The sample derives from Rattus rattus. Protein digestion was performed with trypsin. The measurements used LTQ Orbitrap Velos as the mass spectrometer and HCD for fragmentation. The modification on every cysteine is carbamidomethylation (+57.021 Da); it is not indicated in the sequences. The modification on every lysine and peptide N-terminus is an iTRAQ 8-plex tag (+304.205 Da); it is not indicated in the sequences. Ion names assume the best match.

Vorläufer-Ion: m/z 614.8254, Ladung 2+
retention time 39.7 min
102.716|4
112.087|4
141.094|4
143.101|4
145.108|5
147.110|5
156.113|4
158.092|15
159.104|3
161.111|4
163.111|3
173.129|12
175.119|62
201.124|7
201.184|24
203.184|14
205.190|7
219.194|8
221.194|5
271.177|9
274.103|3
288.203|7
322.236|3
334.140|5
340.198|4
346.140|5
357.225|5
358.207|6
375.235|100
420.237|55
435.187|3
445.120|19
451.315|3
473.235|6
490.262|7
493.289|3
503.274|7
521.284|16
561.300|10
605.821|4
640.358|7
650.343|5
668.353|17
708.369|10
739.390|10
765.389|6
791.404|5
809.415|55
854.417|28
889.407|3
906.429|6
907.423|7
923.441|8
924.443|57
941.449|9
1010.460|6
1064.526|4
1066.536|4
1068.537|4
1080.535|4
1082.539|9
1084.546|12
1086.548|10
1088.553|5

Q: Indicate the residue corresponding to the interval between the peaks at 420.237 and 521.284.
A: The gap comes to 101.047. The residue that fits is threonine (T), residue mass 101.048.

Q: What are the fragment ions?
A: y1 (175.119), y2 (288.203), y3 (375.235), y4 (490.262), y5 (561.300), y6 (708.369), y7 (809.415), b1 (420.237), b2 (521.284), b3 (668.353), b4 (739.390), b5 (854.417), b6 (941.449), y1-NH3 (158.092), y2-NH3 (271.177), y3-H2O (357.225), y3-NH3 (358.207), y4-NH3 (473.235), y7-H2O (791.404), b2-H2O (503.274), b3-H2O (650.343), b6-H2O (923.441), a2 (493.289), a3 (640.358), parent-H2O++ (605.821), internal SL-CO (173.129), internal SL (201.124), internal ADS (274.103), internal FAD (334.140), internal TFAD (435.187), imm(R-NH3) (112.087)

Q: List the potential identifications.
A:
1. DTFADSLR: almost certain